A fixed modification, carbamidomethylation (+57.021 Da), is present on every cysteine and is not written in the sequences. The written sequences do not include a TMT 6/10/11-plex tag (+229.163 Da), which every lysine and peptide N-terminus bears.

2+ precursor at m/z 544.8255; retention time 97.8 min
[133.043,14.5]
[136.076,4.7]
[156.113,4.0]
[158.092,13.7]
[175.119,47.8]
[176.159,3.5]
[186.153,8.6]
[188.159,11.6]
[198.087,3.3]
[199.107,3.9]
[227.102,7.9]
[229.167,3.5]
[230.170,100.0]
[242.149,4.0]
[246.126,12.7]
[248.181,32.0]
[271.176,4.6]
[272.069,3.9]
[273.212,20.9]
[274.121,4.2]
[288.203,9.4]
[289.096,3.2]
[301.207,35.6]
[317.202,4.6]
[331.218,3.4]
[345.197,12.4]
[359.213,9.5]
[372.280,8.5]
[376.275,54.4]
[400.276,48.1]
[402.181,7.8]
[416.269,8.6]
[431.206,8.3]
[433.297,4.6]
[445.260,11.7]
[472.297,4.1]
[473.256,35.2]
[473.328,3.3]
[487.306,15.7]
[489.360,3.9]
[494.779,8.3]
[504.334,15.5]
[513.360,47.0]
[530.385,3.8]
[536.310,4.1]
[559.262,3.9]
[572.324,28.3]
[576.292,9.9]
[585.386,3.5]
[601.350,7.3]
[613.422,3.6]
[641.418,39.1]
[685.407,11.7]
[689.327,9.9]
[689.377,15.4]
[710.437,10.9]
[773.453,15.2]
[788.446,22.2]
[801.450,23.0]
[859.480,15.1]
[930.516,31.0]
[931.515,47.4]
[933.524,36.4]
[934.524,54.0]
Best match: AVIQCLR (prob. 0.99)
Theoretical neutral mass: 1087.6375 Da | Mass error: -1.0 ppm | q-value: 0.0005 | Residues whose order the peaks leave open: none
Assigned peaks: 133.043 imm C(cam), 158.092 y1-NH3+, 175.119 y1+, 230.170 cleaved tag, 271.176 y2-NH3+, 273.212 a1+, 288.203 y2+, 301.207 b1+, 372.280 a2+, 400.276 b2+, 402.181 int IQC, 431.206 y3-NH3+, 513.360 b3+, 536.310 parent-NH3++, 559.262 y4-NH3+, 576.292 y4+, 613.422 a4+, 641.418 b4+, 689.377 y5+, 773.453 a5+, 788.446 y6+, 801.450 b5+

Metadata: Sampled organism(s): Homo sapiens. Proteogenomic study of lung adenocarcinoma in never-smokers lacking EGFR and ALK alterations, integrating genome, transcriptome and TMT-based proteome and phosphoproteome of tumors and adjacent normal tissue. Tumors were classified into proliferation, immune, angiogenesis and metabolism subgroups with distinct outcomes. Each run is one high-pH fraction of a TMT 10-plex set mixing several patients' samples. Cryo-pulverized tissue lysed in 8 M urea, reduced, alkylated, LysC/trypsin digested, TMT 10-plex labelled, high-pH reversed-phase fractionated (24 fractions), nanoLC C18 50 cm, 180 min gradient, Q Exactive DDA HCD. Sample details: material: lung tissue; clinical group: never-smoker lung adenocarcinoma without EGFR or ALK alteration; extract: tryptic peptides, high-pH reversed-phase fraction, global proteome; fraction: 12. Cleavage enzyme: trypsin. Note that the data were acquired on Q Exactive with HCD fragmentation.